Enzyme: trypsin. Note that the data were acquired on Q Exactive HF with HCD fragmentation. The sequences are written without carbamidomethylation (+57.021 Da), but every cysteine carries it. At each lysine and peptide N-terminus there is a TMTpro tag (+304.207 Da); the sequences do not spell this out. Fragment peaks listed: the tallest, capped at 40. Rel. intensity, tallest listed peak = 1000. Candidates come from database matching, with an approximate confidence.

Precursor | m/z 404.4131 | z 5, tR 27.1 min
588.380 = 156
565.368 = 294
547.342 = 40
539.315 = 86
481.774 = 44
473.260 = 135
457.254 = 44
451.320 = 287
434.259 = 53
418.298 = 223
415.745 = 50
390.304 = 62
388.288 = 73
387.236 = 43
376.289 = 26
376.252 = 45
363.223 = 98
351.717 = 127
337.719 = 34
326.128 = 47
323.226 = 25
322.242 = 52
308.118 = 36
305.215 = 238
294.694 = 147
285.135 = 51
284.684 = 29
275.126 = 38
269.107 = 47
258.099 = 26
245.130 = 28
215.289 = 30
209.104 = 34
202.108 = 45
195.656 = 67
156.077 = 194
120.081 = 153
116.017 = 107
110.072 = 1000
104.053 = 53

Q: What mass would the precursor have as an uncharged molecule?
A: 2017.029 Da = 5 × (m/z − 1.00728).

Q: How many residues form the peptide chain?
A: Residues: 12.

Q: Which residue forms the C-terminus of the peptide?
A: Lysine, i.e. K.

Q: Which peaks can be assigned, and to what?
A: 451.320 = y1, 588.380 = y2, 294.694 = y2^2, 363.223 = y3^2, 457.254 = y5^2, 418.298 = b1, 565.368 = b2, 351.717 = b3^2, 387.236 = b4^2, 415.745 = b5^2, 473.260 = b6^2, 390.304 = a1, 209.104 = internal HA, 269.107 = internal MH, 275.126 = internal HH, 285.135 = internal FH, 326.128 = internal GMH, 104.053 = imm. M, 110.072 = imm. H, 120.081 = imm. F, 305.215 = whole tag

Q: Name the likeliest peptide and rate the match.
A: IFHAGDCGMHHK - 99%